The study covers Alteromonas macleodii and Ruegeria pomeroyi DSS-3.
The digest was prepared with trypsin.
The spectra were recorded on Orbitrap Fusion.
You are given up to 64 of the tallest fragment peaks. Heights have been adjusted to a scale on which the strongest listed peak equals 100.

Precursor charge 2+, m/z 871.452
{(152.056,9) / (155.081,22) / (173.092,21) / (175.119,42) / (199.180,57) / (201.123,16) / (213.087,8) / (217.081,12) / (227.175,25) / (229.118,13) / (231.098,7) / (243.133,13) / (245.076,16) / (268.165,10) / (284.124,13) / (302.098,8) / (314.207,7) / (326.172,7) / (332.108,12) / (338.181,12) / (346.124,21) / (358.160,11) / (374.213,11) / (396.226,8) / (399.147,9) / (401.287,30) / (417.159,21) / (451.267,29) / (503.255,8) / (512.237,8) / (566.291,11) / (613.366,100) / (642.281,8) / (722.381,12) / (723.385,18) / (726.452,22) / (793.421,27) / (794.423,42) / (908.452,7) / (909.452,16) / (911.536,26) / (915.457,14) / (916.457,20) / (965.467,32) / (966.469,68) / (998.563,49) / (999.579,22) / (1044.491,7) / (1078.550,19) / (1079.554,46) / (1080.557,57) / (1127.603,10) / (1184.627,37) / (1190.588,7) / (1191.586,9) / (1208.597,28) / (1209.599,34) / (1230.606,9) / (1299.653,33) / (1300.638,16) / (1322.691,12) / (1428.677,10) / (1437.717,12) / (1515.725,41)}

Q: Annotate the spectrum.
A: 613.366 (y5); 199.180 (a2); 998.563 (y9); 175.119 (y1); 1515.725 (y14); 1184.627 (y11); 1299.653 (y12); 401.287 (y3); 911.536 (y8); 227.175 (b2); 726.452 (y6); 332.108 (internal-SED); 1127.603 (y10); 396.226 (internal-GQIP); 302.098 (internal-EDG); 326.172 (internal-IPD); 314.207 (b3)

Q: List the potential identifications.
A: LISEDGESGQIPDLIR
Est. probability: 99%

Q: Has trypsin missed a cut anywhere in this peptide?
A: No missed sites.

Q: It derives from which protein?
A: GDSL-like lipase/acylhydrolase, putative (SPO3303, Q5LNA9, Ruegeria pomeroyi), residues 121 to 136.

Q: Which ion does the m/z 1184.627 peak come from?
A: m/z 1184.627 is labelled y11, which refers to the last 11 residues (GESGQIPDLIR), charge 1+.